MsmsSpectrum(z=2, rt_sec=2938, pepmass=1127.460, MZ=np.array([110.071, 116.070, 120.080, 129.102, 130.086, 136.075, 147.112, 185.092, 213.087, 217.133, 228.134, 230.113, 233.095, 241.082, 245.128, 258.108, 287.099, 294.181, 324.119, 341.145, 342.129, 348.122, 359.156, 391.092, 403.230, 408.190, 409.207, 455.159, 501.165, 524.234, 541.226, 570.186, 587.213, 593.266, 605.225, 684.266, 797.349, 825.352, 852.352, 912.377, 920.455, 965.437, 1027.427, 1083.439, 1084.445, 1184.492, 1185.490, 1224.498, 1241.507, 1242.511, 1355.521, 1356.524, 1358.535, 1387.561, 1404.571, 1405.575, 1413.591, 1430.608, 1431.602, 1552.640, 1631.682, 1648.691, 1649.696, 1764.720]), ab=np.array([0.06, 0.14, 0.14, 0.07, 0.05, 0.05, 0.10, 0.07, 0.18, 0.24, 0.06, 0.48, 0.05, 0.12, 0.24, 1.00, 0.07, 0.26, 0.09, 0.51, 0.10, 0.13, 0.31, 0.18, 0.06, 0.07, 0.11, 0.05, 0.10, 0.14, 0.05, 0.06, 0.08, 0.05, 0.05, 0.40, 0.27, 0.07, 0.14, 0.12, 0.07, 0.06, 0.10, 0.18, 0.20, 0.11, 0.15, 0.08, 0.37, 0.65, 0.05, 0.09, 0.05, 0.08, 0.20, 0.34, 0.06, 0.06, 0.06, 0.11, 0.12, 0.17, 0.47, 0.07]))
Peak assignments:
147.112,y1 +K
294.181,y2 +F
409.207,y3 +D
524.234,y4 +D
684.266,y5 +C[Carbamidomethyl]
797.349,y6 +I
912.377,y7 +D
1084.445,y9 +GD
1185.490,y10 +T
1242.511,y11 +G
1405.575,y12 +Y
1552.640,y13 +F
1649.696,y14 +P
825.352,y14^2
1764.720,y15 +D
258.108,b2 +NE[Methyl]
359.156,b3 +T
605.225,b5 +MD
129.102,y1-H2O
130.086,y1-NH3
1224.498,y11-H2O
1387.561,y12-H2O
1631.682,y14-H2O
241.082,b2-NH3
341.145,b3-H2O
342.129,b3-NH3
587.213,b5-H2O
230.113,a2
185.092,DP-CO internal
213.087,DP internal
217.133,PF-CO internal
233.095,TM internal
245.128,PF internal
348.122,TMD internal
391.092,C[Carbamidomethyl]DD internal
408.190,PFY internal
120.080,F immonium
136.075,Y immonium
Candidate sequences:
1. NE[Methyl]TMDPFYGTGDDIC[Carbamidomethyl]DDFK (90%)
PTMs: methylation on E2 and carbamidomethylation on C15
Molecular formula: C96H136N22O37S2
Share of listed intensity explained: 75%
Backbone bonds with an ion: 16 of 18
From protein: Hemin-binding protein (CUB97_01420, A0A2M8M762)

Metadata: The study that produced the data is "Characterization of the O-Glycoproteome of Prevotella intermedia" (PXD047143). The sample analysed here came from Prevotella intermedia ATCC 25611 = DSM 20706. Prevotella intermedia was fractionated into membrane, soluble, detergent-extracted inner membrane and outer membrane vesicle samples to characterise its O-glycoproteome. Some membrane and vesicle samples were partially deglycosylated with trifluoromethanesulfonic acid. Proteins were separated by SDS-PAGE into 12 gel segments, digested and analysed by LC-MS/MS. Experimental condition: strain: ATCC 25611. The peptides come from proteins digested with trypsin. For these measurements the instrument was Orbitrap Fusion Lumos.